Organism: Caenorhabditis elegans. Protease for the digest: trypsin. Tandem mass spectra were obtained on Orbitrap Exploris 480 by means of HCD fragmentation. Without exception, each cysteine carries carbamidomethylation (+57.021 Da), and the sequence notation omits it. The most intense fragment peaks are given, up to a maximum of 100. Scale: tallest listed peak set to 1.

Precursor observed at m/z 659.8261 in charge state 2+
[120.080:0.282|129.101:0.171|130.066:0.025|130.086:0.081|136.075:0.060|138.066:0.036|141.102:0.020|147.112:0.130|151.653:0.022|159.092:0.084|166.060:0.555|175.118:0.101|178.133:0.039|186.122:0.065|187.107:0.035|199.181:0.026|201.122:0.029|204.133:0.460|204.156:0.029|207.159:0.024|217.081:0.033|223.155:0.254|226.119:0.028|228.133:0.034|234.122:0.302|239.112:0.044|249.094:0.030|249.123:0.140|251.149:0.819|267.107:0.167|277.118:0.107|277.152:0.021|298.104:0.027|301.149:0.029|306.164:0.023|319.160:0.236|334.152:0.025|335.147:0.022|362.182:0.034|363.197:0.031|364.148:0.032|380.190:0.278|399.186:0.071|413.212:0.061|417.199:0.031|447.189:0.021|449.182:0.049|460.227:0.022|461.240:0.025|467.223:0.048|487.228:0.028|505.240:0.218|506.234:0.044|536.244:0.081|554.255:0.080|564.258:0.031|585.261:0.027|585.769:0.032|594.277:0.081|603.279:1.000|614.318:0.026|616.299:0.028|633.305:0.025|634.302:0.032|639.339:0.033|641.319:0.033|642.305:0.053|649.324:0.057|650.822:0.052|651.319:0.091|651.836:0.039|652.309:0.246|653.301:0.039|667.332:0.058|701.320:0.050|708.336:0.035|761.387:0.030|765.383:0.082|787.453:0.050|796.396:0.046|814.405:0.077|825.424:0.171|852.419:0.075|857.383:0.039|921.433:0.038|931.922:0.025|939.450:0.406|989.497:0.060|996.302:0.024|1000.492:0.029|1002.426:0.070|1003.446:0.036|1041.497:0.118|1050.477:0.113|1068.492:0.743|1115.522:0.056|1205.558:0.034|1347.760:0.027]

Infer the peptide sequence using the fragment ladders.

The precursor has m/z 659.8261 and charge 2+, which gives a neutral mass of 1317.638 Da.

Here is the y series, read from the C-terminus and starting from water plus a proton (19.018):
y1 147.112: +128.094 = K
y2 204.133: +57.021 = G
y3 319.160: +115.027 = D
y4 505.240: +186.080 = W
y5 652.309: +147.069 = F
y6 765.383: +113.074 = L/I
y7 852.419: +87.036 = S
y8 939.450: +87.031 = S
y9 1068.492: +129.042 = E
y10 1205.558: +137.066 = H
Last y -> MH+ (whole peptide): 113.09 = L/I

b-ion ladder, read starting at the N-terminus, from a single proton (1.007):
b2 251.149: +250.142 = possibly H + L/I (order not shown)
b3 380.190: +129.041 = E
b4 467.223: +87.033 = S
b5 554.255: +87.032 = S
b6 667.332: +113.077 = L/I
b7 814.405: +147.073 = F
b8 1000.492: +186.087 = W
b9 1115.522: +115.030 = D
MH+ less water exceeds the last b ion by 185.11, corresponding to possibly G + K (order not shown)

Peptide matched to the spectrum: IHESSIFWDGK, computed mass 1317.635 Da. Note that the steps do not separate L from I.

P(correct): 99%
Peak assignments:
* 120.080 = Imm-F
* 129.101 = y1-H2O+
* 130.086 = y1-NH3+
* 147.112 = y1+
* 159.092 = Imm-W
* 186.122 = y2-H2O+
* 187.107 = y2-NH3+
* 201.122 = int SI
* 204.133 = y2+
* 217.081 = int ES
* 223.155 = a2+
* 239.112 = int HE-CO
* 251.149 = b2+
* 267.107 = int HE
* 301.149 = y3-H2O+
* 319.160 = y3+
* 334.152 = int FW
* 362.182 = b3-H2O+
* 380.190 = b3+
* 417.199 = int ESSI
* 449.182 = int FWD
* 467.223 = b4+
* 487.228 = y4-H2O+
* 505.240 = y4+
* 536.244 = b5-H2O+
* 554.255 = b5+
* 594.277 = y10-H2O++
* 603.279 = y10++
* 634.302 = y5-H2O+
* 639.339 = a6+
* 649.324 = b6-H2O+
* 650.822 = precursor-H2O++
* 652.309 = y5+
* 667.332 = b6+
* 765.383 = y6+
* 796.396 = b7-H2O+
* 814.405 = b7+
* 852.419 = y7+
* 921.433 = y8-H2O+
* 939.450 = y8+
* 1000.492 = b8+
* 1050.477 = y9-H2O+
* 1068.492 = y9+
* 1115.522 = b9+
* 1205.558 = y10+